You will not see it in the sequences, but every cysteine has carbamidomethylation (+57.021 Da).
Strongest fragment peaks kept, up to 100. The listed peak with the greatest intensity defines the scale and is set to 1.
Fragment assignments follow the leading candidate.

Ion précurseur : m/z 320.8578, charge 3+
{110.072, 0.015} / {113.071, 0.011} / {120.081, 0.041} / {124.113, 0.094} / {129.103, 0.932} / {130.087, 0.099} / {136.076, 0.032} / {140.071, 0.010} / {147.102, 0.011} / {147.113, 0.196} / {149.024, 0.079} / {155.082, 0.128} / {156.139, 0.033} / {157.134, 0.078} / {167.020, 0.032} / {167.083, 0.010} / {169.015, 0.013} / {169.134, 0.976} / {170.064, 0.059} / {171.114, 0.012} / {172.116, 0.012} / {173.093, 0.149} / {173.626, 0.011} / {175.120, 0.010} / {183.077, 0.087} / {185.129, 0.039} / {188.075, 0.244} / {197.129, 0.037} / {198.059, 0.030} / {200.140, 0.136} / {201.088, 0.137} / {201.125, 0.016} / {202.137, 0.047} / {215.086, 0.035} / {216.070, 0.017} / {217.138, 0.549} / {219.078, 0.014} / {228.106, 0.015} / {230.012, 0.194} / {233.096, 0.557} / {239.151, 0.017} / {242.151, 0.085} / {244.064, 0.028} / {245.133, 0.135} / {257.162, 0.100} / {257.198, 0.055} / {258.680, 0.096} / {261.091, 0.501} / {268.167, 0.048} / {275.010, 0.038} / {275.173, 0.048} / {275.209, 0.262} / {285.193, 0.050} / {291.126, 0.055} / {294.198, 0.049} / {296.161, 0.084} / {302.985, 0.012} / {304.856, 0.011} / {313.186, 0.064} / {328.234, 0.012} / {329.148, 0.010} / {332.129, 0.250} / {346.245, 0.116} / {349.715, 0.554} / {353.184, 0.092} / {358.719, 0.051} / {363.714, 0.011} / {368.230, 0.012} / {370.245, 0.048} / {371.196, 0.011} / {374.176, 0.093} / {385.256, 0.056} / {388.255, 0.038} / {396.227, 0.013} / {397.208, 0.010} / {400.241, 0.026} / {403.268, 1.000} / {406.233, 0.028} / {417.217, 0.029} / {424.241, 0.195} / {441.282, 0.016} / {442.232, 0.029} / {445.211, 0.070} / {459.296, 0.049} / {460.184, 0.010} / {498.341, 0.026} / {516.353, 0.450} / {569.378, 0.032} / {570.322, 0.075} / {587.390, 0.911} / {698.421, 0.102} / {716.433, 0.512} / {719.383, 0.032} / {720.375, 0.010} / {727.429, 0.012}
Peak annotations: y(4) (403.268); y(1)-18 (129.103); y(6) (587.390); internal ME-28 (233.096); y(7)-18^2 (349.715); a(2) (217.138); y(7) (716.433); internal ME (261.091); y(5) (516.353); y(2) (275.209); internal MEA (332.129); y(1) (147.113); y(8)^2 (424.241); internal EA-28 (173.093); internal EA (201.088); internal AK (200.140); b(2) (245.133); y(3) (346.245); y(7)-18 (698.421); internal GAK (257.162); y(1)-17 (130.087); y(5)^2 (258.680); b(3) (374.176); internal EA-18 (183.077); internal ALG (242.151); internal AL-28 (157.134); b(4) (445.211); internal ALGA (313.186); y(4)-18 (385.256); y(2)-18 (257.198); y(7)^2 (358.719); y(6)^2 (294.198); internal LGAK (370.245); y(4)^2 (202.137); internal AL (185.129); a(4) (417.217); internal LG (171.114); y(3)-18 (328.234); internal EALG (371.196); y(3)^2 (173.626)
Candidate: LMEALGAKK [0.99]
Modifications: none; Formula: C42H77N11O12S; Intensity explained: 74%; Protein's organism: Homo sapiens; Stretches of unproven order: none

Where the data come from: This sample is of Homo sapiens origin. Proteins were subjected to digestion with trypsin. Precursor fragmentation: HCD.